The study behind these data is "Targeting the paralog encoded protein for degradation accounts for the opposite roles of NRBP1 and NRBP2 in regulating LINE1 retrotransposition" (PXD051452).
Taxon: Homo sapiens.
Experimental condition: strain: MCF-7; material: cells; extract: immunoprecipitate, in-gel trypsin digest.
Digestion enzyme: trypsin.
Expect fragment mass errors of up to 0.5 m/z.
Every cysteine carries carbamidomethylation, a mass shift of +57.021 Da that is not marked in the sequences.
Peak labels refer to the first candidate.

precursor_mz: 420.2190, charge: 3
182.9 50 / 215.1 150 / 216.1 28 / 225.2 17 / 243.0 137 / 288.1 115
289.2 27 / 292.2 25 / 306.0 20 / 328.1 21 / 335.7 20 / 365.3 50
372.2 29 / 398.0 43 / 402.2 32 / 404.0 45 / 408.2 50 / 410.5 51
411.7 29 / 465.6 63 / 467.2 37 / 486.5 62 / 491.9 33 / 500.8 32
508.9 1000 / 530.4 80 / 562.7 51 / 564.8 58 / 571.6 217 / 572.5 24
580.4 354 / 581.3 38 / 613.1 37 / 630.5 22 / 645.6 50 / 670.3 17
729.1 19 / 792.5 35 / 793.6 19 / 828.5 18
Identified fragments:
215.1: a2
243.0: b2
288.1: y2
365.3: b6++
467.2: b4
486.5: b8++
508.9: y8++
530.4: y4
571.6: y9-H2O++ or y9-NH3++
580.4: y9++
792.5: y6
793.6: y6 13C
Assignment: VE[Methyl]SHFDLELR
How sure: good, 90%
Modified residues: methylation on E2; Chemical formula: C56H87N15O18; Precursor error: -0.1 ppm; Cleavages seen: 5 of 9; From protein: Pre-mRNA-processing-splicing factor 8 (PRPF8, Q6P2Q9); Species: Homo sapiens